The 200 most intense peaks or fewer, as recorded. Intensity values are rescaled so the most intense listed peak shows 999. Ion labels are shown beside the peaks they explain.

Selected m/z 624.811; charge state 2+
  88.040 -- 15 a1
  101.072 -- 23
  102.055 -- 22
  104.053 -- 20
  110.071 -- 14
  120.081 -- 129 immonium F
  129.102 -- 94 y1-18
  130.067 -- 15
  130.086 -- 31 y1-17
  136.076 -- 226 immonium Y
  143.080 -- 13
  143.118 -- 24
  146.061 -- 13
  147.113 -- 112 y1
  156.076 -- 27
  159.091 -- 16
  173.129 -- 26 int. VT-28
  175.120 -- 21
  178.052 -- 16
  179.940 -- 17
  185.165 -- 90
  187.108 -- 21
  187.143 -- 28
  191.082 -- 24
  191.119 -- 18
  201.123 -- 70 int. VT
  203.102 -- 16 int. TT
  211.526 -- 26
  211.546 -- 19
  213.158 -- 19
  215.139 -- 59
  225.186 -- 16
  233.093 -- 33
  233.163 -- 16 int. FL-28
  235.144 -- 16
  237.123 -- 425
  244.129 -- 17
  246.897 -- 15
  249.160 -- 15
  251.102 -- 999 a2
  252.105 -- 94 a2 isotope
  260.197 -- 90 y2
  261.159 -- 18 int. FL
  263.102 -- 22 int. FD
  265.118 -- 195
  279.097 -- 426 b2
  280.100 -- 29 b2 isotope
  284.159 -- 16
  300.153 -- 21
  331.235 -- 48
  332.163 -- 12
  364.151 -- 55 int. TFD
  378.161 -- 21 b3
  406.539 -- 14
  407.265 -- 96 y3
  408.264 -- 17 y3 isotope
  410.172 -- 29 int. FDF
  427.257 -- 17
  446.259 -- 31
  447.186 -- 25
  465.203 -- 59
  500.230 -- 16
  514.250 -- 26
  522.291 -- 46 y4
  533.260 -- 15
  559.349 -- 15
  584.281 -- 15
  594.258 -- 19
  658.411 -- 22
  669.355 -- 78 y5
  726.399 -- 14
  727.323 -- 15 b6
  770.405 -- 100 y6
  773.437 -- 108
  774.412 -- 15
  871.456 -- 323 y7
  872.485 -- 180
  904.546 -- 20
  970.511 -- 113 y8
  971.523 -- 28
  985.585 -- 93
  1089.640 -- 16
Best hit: DYVTTFDFLK [99%]
Theoretical neutral mass: 1247.6074 Da
Bonds covered: 8 of 9
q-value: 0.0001
Measured neutral mass: 1247.607 Da
Residues whose order the peaks leave open: D1-Y2
Probable co-eluting peptide: TYIVDVIDAIK/2 at m/z 625.36, with 265.118 [b2], 331.235 [y3], 446.259 [y4], 658.411 [y6], 773.437 [y7], 985.585 [y9]

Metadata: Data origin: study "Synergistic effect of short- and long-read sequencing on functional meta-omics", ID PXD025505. The sample: organism: human gut metagenome; material: feces; clinical group: healthy; extract: protein fraction from sequential DNA/RNA/protein extraction, in-gel tryptic digest. Enzyme used for proteolysis: trypsin. The measurements were made on Q Exactive HF.